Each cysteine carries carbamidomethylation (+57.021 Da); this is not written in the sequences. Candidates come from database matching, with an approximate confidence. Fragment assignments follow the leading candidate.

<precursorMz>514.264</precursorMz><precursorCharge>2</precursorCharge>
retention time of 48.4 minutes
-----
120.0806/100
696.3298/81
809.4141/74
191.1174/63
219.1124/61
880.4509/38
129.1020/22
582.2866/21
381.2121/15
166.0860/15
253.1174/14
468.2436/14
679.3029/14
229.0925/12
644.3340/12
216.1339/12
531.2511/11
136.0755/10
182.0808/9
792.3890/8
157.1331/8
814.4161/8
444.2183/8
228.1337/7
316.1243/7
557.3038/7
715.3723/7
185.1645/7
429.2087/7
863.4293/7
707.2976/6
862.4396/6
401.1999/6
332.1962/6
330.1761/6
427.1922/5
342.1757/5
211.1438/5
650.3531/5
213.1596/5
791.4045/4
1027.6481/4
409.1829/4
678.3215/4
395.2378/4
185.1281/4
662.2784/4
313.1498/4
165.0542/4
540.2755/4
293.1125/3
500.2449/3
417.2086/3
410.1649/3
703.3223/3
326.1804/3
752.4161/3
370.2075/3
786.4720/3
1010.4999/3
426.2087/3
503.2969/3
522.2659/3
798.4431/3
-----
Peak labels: y1 +F (166.0860), y2 +S (253.1174), y3 +K (381.2121), y4 +S (468.2436), y5 +N (582.2866), y6 +N (696.3298), y7 +I (809.4141), y8 +A (880.4509), b2 +FA (219.1124), b3 +I (332.1962), b8 (862.4396), y6-H2O (678.3215), y6-NH3 (679.3029), y7-H2O (791.4045), y7-NH3 (792.3890), y8-NH3 (863.4293), b4-NH3 (429.2087), a2 (191.1174), int(AI-CO) (157.1331), int(AI) (185.1281), int(SK) (216.1339), int(IN) (228.1337), int(NN) (229.0925), int(NNS) (316.1243), int(NSK) (330.1761), int(INN) (342.1757), int(NSKS) (417.2086), int(NNSK) (444.2183), immonium F (120.0806)
Peptide candidates:
1. FAINNSKSF [99%]
Explained intensity: 77%
Cleavages seen: 8 of 8
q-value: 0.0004

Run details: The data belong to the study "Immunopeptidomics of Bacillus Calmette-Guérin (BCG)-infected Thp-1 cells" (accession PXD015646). Recorded for this sample: organism: Homo sapiens infected with Mycobacterium bovis BCG; strain: THP-1; material: macrophage-like cells (PMA-differentiated); treatment: infection with BCG-GFP; extract: HLA class I-bound peptides (W6/32 immunoprecipitation); fraction: pooled odd HPLC fractions. Take into account that no protease digestion was applied to these peptides. Acquisition instrument: Orbitrap Fusion Lumos.